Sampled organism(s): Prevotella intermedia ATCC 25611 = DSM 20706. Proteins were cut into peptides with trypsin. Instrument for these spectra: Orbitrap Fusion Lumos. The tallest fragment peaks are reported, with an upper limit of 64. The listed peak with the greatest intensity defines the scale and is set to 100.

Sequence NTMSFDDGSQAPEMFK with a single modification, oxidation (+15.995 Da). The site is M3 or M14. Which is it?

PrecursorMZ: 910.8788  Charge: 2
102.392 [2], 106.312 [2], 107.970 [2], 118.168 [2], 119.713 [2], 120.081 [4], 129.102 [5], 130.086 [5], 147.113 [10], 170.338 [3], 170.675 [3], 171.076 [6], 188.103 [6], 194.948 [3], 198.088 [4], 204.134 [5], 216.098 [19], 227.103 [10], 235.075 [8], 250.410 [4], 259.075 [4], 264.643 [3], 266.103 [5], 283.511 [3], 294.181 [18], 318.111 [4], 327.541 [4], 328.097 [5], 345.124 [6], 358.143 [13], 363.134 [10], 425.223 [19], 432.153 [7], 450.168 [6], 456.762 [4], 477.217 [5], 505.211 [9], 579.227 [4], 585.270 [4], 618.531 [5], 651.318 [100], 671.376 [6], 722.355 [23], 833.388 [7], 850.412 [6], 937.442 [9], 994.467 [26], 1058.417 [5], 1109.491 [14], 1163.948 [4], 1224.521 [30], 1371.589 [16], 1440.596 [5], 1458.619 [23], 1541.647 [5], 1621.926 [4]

M3 is the modified position, so the peptide reads NTM[+15.9949]SFDDGSQAPEMFK. On the basis of y5 at 651.318, y9 at 994.467 and y11 at 1224.521, the site that fits is M3, not M14.

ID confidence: 99%
Ion assignments: 120.081 F immonium | 129.102 y1-H2O | 130.086 y1-NH3 | 147.113 y1 | 188.103 a2 | 198.088 b2-H2O | 216.098 b2 | 227.103 PE internal | 235.075 M[+15.9949]S internal | 294.181 y2 | 345.124 b3-H2O | 358.143 PEM internal | 363.134 b3 | 425.223 y3 | 432.153 b4-H2O | 450.168 b4 | 505.211 PEMF internal | 579.227 b5-H2O | 651.318 y5 | 722.355 y6 | 833.388 y7-NH3 | 850.412 y7 | 937.442 y8 | 994.467 y9 | 1109.491 y10 | 1224.521 y11 | 1371.589 y12 | 1458.619 y13